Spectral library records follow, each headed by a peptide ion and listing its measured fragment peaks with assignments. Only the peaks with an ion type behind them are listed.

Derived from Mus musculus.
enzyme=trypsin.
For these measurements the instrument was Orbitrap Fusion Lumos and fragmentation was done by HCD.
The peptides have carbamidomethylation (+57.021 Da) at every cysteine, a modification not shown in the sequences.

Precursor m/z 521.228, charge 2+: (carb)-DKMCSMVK
MZ: 129.102 | ab: 810 | ann: y1-H2O
MZ: 130.087 | ab: 268 | ann: y1-NH3
MZ: 147.113 | ab: 619 | ann: y1
MZ: 246.182 | ab: 239 | ann: y2
MZ: 379.109 | ab: 143 | ann: int. MCS
MZ: 400.160 | ab: 72 | ann: b3-H2O
MZ: 433.701 | ab: 104 | ann: y7-NH3++
MZ: 442.214 | ab: 640 | ann: y7++
MZ: 464.251 | ab: 195 | ann: y4
MZ: 512.227 | ab: 123 | ann: precursor-H2O++
MZ: 512.716 | ab: 328 | ann: precursor-NH3++
MZ: 624.286 | ab: 552 | ann: y5
MZ: 737.322 | ab: 140 | ann: y6-H2O
MZ: 755.324 | ab: 999 | ann: y6
MZ: 883.413 | ab: 73 | ann: y7
Confidence in the match: 85%